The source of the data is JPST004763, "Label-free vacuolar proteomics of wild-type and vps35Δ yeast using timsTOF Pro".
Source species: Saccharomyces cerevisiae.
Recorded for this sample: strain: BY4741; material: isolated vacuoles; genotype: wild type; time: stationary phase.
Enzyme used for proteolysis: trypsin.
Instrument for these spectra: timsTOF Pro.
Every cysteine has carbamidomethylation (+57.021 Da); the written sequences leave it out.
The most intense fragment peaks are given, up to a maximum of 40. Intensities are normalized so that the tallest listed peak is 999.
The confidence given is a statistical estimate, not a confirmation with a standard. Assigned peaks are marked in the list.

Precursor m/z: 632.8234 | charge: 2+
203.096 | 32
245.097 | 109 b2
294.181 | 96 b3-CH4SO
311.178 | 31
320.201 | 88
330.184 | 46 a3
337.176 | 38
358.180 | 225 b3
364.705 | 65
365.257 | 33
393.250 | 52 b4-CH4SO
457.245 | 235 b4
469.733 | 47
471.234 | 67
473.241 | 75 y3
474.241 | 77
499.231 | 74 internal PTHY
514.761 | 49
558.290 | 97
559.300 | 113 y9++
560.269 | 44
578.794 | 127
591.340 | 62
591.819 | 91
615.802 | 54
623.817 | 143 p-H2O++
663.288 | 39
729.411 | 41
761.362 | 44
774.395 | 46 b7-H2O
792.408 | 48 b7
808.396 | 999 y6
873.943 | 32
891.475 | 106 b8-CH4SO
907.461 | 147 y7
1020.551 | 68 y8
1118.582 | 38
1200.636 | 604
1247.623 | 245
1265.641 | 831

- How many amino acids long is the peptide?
  Its length is 10 residues.

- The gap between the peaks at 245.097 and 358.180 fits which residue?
  The separation is 113.083, consistent with leucine or isoleucine (L/I) at residue mass 113.084.

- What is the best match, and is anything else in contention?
  #1 M[+15.9949]PLVPTHYYK (prob. 99%)

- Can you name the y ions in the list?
  y3, y6, y7, y8 and y9.

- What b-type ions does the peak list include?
  b2, b3, b4 and b7.

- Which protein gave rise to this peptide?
  Aminomethyltransferase, mitochondrial (GCV1, P48015), residues 390 to 399.

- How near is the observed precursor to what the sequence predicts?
  From the calculated m/z, 632.8234, an error of +0.1 ppm follows.